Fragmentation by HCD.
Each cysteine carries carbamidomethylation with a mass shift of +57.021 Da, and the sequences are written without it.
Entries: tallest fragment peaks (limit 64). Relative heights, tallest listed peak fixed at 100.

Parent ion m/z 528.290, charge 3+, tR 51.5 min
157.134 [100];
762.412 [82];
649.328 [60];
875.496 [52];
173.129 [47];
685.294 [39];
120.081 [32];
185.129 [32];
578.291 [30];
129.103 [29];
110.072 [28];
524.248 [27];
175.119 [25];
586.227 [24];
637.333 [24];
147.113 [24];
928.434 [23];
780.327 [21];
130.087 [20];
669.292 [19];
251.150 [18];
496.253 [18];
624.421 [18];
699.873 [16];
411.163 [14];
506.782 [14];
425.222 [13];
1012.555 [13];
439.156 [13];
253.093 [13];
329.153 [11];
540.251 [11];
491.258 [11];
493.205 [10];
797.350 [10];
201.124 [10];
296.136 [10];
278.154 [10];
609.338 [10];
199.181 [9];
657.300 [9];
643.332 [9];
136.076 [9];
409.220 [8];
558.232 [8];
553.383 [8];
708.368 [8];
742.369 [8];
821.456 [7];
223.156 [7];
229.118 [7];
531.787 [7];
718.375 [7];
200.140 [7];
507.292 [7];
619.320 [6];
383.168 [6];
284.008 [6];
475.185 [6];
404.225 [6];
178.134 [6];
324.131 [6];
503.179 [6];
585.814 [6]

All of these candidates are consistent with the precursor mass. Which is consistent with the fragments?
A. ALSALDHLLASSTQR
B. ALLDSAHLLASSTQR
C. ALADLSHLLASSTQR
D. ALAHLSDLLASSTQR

The answer is B. Tally of matched b and y ions: 13 for A, 15 for B, 13 for C and 11 for D.

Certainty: very high
Annotation: 110.072 is immonium H | 157.134 is a2+ | 175.119 is y1+ | 185.129 is b2+ | 201.124 is internal-LD-CO | 223.156 is internal-HL-CO | 229.118 is internal-LD | 251.150 is internal-HL | 296.136 is internal-SAH | 404.225 is y3+ | 409.220 is internal-SAHL | 411.163 is internal-DSAH | 491.258 is y4+ | 506.782 is y9++ | 578.291 is y5+ | 585.814 is y11++ | 643.332 is y12++ | 649.328 is y6+ | 699.873 is y13++ | 708.368 is b7+ | 762.412 is y7+ | 821.456 is b8+ | 875.496 is y8+ | 1012.555 is y9+